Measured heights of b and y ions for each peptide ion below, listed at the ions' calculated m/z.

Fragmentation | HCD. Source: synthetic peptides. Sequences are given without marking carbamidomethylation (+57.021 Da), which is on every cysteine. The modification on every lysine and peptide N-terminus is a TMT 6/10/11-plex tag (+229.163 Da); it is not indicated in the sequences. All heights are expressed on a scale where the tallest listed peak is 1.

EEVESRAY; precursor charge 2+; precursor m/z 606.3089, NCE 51
```
182.0812 (I=0.190) "y1"
253.1183 (I=0.060) "y2"
359.2128 (I=0.360) "b1"
409.2194 (I=0.020) "y3"
488.2554 (I=1.000) "b2"
496.2514 (I=0.160) "y4"
587.3238 (I=0.270) "b3"
625.2940 (I=0.020) "y5"
716.3664 (I=0.170) "b4"
724.3624 (I=0.030) "y6"
803.3984 (I=0.030) "b5"
853.4050 (I=0.020) "y7"
```

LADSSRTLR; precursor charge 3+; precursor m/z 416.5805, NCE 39
```
175.1190 (I=0.750) "y1"
273.1795 (I=0.060) "y4(2+)"
288.2030 (I=0.120) "y2"
316.6956 (I=0.040) "y5(2+)"
343.2543 (I=0.200) "b1"
360.2116 (I=1.000) "y6(2+)"
389.2507 (I=0.230) "y3"
414.2914 (I=0.280) "b2"
430.2454 (I=0.110) "b6(2+)"
453.2436 (I=0.070) "y8(2+)"
480.7692 (I=0.040) "b7(2+)"
529.3184 (I=0.680) "b3"
537.3113 (I=0.090) "b8(2+)"
616.3503 (I=0.100) "b4"
703.3824 (I=0.050) "b5"
```

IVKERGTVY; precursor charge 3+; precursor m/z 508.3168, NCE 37
```
182.0812 (I=0.954) "y1"
281.1496 (I=0.209) "y2"
343.2543 (I=0.512) "b1"
400.2939 (I=0.604) "b3(2+)"
442.3227 (I=0.163) "b2"
464.8152 (I=1.000) "b4(2+)"
541.3138 (I=0.140) "y7(2+)"
542.8658 (I=0.140) "b5(2+)"
571.3765 (I=0.186) "b6(2+)"
590.8480 (I=0.721) "y8(2+)"
595.3198 (I=0.465) "y5"
621.9003 (I=0.279) "b7(2+)"
671.4346 (I=0.116) "b8(2+)"
724.3624 (I=0.163) "y6"
1180.6887 (I=0.116) "y8"
```

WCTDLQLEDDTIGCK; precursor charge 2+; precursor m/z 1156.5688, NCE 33
```
376.2757 (I=0.460) "y1"
416.2495 (I=0.350) "b1"
536.3064 (I=0.160) "y2"
576.2802 (I=0.190) "b2"
593.3278 (I=0.800) "y3"
706.4119 (I=0.230) "y4"
792.3548 (I=1.000) "b4"
807.4596 (I=0.690) "y5"
905.4388 (I=0.250) "b5"
922.4865 (I=0.480) "y6"
1033.4974 (I=0.380) "b6"
1037.5134 (I=0.160) "y7"
1146.5815 (I=0.170) "b7"
1166.5560 (I=0.200) "y8"
1275.6241 (I=0.140) "b8"
1279.6401 (I=0.240) "y9"
1505.6780 (I=0.210) "b10"
1520.7827 (I=0.180) "y11"
```

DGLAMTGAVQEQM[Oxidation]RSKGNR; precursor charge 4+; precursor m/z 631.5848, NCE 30
```
175.1190 (I=0.286) "y1"
515.3027 (I=0.428) "b3"
586.3398 (I=1.000) "b4"
611.3378 (I=0.571) "y8(2+)"
717.3802 (I=0.286) "b5"
789.4226 (I=0.286) "y11(2+)"
853.4519 (I=0.143) "y13(2+)"
```

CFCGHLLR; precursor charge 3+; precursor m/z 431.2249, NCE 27
```
175.1190 (I=0.360) "y1"
269.6766 (I=0.450) "y4(2+)"
288.2030 (I=0.390) "y2"
298.1874 (I=0.170) "y5(2+)"
378.2027 (I=0.090) "y6(2+)"
390.2009 (I=0.410) "b1"
401.2871 (I=1.000) "y3"
446.1938 (I=0.530) "b5(2+)"
451.7369 (I=0.040) "y7(2+)"
502.7358 (I=0.170) "b6(2+)"
537.2693 (I=0.390) "b2"
538.3460 (I=0.350) "y4"
559.2778 (I=0.030) "b7(2+)"
595.3674 (I=0.520) "y5"
697.2999 (I=0.160) "b3"
754.3214 (I=0.400) "b4"
891.3803 (I=0.030) "b5"
902.4665 (I=0.070) "y7"
```